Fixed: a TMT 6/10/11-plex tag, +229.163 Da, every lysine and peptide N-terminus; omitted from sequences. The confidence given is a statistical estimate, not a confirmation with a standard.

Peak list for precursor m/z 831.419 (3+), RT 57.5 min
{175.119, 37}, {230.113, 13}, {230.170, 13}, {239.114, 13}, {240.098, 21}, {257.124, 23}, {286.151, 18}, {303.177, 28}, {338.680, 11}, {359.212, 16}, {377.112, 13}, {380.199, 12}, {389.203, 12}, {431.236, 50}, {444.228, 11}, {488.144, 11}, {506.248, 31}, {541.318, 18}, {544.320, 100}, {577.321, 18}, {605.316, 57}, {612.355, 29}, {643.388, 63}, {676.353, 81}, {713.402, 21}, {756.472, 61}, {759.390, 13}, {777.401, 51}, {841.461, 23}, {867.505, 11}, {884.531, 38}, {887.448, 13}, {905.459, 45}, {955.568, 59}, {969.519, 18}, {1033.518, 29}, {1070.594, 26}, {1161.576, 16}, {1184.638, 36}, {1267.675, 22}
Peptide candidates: {"EM[+15.9949]VATQQQM[+15.9949]NDAQLVLQQR": "99%"}
Share of listed intensity explained: 92%
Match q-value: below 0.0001
Precursor neutral mass: 2491.235 Da
Residues the ladder does not order: none
Marked peaks: y1 at 175.12, y2 at 303.18, y3 at 431.24, y4 at 544.32, y5 at 643.39, y6 at 756.47, y7 at 884.53, y8 at 955.57, y9 at 1070.59, y10 at 1184.64, b1 at 359.21, b2 at 506.25, b3 at 605.32, b4 at 676.35, b5 at 777.40, b6 at 905.46, b7 at 1033.52, b8 at 1161.58, y2-NH3 at 286.15, y7-NH3 at 867.51, y11-CH4SO at 1267.68, b3-CH4SO at 541.32, b4-CH4SO at 612.36, b5-CH4SO at 713.40, b5-H2O at 759.39, b6-CH4SO at 841.46, b6-H2O at 887.45, b7-CH4SO at 969.52, a3 at 577.32, internal-TQ at 230.11, internal-QQ at 257.12, internal-M[+15.9949]ND at 377.11, tag ion at 230.17

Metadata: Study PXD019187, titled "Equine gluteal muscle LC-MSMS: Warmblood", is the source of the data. Sample species: Equus caballus. Recorded for this sample: strain: Warmblood; material: gluteus medius muscle; mixed groups: myofibrillar myopathy and control horses in one TMT10 set; extract: RIPA buffer protein extract, tryptic peptides. Digestion of the proteins employed trypsin. The instrument was Q Exactive HF.